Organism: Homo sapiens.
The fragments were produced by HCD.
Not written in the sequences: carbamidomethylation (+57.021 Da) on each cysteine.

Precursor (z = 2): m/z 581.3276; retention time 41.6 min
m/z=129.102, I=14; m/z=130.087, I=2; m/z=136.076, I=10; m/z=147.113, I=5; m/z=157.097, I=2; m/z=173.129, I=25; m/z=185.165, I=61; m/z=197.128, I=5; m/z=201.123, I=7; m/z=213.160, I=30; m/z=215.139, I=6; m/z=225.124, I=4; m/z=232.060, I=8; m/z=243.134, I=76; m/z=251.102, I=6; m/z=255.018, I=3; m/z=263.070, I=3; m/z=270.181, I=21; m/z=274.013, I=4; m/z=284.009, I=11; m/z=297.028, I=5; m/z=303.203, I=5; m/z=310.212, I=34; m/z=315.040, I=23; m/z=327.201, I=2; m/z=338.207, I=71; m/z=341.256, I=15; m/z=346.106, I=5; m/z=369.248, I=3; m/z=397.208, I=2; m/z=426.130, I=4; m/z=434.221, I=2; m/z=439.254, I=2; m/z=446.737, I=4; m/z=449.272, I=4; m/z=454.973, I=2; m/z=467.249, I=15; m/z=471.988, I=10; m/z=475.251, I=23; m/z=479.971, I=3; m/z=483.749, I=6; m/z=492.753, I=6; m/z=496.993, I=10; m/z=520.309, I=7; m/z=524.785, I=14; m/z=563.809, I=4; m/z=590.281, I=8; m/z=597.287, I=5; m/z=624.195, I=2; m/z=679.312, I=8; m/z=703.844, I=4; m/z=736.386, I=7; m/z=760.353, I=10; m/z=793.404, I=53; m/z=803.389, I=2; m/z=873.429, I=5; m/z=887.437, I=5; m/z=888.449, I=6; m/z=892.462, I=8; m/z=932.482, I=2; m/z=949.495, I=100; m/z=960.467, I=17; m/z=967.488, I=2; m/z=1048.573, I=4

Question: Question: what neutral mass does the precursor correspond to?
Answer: Mass (neutral) 1160.641 Da, computed as (m/z − 1.00728) × 2.

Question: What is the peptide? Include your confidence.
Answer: LVGVGSEASSKK
Confidence: 99%

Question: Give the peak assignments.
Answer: 949.495 is y10, 185.165 is a2, 793.404 is y8, 213.160 is b2, 475.251 is y10 2+, 270.181 is b3, 341.256 is a4, 129.102 is y1-H2O, 524.785 is y11 2+, 736.386 is y7, 520.309 is y5, 147.113 is y1, 887.437 is b10, 1048.573 is y11, 446.737 is y9 2+, 449.272 is y4, 369.248 is b4, 157.097 is internal VG, 397.208 is y8 2+, 130.087 is y1-NH3

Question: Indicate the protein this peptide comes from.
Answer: Cleavage and polyadenylation specificity factor subunit 6 (CPSF6, Q16630), residues 128 to 139.

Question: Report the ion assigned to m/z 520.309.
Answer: The peak at m/z 520.309 is y5: the last 5 residues (ASSKK), charge 1+.